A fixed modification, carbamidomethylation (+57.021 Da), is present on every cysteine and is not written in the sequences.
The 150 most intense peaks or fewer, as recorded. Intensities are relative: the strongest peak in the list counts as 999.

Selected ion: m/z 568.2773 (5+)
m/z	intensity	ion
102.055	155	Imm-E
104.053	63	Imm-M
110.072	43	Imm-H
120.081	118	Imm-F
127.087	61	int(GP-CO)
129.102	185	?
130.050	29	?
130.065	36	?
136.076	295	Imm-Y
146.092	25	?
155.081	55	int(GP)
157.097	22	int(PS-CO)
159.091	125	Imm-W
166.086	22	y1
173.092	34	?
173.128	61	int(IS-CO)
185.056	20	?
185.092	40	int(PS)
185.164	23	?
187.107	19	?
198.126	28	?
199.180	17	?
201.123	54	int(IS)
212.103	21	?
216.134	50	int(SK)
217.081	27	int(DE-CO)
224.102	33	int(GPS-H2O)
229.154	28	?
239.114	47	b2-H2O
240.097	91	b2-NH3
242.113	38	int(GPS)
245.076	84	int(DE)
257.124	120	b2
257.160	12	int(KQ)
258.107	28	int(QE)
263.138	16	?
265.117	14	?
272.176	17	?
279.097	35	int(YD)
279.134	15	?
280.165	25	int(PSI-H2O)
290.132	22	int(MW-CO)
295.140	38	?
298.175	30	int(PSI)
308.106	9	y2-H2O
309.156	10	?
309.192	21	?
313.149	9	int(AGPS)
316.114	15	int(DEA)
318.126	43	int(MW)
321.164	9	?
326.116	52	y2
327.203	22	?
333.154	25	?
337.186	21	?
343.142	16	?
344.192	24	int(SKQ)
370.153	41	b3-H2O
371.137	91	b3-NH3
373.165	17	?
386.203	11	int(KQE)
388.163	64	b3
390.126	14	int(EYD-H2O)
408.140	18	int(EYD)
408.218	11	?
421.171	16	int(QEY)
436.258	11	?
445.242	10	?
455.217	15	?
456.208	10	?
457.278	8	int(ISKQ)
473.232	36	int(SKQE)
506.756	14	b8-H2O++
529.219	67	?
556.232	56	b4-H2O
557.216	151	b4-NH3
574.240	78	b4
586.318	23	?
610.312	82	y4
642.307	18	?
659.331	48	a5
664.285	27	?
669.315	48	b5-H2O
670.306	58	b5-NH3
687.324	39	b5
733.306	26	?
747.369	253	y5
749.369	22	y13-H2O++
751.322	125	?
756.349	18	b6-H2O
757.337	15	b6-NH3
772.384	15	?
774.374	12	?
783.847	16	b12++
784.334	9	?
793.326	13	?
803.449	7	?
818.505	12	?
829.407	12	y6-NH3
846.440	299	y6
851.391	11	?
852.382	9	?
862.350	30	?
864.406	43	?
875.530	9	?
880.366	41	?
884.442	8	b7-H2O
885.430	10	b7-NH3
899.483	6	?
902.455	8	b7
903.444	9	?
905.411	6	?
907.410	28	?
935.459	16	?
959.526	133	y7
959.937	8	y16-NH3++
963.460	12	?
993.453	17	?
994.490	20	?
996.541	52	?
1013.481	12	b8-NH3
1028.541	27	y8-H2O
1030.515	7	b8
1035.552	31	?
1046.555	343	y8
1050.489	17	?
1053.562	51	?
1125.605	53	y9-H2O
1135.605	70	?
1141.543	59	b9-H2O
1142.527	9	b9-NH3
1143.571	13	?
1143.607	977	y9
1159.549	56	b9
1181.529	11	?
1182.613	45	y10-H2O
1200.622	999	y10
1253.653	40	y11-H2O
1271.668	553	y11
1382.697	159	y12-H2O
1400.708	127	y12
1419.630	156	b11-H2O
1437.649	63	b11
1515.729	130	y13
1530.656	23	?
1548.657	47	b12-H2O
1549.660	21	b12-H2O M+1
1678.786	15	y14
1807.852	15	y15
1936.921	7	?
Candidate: QQMWISKQEYDEAGPSIVHRKCF
Match confidence: secure
Mods: only the fixed ones | Formula: C125H189N35O37S2 | Calculated mass: 2836.3425 Da | Precursor error: +2.7 ppm | Explained intensity: 82% | Bond coverage: 19 of 22 | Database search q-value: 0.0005 | Neutral mass: 2836.350 Da | Stretches of unproven order: S6-K7, R20-K21

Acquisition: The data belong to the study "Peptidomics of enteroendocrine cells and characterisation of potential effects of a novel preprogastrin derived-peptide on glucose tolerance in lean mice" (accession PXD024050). Source species: Mus musculus. The peptides were not produced by a protease digestion step. The experiment used Q Exactive as its mass spectrometer.